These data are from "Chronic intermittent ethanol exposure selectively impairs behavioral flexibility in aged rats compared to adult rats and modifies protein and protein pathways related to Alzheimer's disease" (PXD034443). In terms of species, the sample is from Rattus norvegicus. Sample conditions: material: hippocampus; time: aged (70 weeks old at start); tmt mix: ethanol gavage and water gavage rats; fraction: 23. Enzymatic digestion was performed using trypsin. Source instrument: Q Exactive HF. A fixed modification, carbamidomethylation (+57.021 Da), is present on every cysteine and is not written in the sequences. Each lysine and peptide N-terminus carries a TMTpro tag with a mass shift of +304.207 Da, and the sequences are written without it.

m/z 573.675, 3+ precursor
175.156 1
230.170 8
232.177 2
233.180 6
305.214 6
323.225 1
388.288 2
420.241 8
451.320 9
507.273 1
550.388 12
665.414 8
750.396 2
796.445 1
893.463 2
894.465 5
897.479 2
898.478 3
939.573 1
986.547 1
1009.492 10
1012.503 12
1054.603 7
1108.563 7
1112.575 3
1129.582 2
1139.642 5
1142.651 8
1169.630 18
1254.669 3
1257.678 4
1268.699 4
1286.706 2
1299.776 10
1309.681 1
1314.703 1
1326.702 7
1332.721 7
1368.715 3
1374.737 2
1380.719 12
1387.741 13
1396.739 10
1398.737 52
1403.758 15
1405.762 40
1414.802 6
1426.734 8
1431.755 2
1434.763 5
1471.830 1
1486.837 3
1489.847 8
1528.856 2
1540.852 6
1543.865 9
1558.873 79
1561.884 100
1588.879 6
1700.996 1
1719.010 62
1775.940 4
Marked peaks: y1 = 451.320, y2 = 550.388, y3 = 665.414, y6 = 1299.776, b1 = 420.241, b2 = 507.273, b3 = 939.573, b4 = 1054.603, b5 = 1169.630, b6 = 1268.699, precursor = 1719.010, tag ion = 305.214
Interpretation: DSKDDVK
Probability: 0.90
Chemical formula: C56[13C]21H130N12[15N]6O24; Measured neutral mass: 1718.003 Da; Order taken from the database: none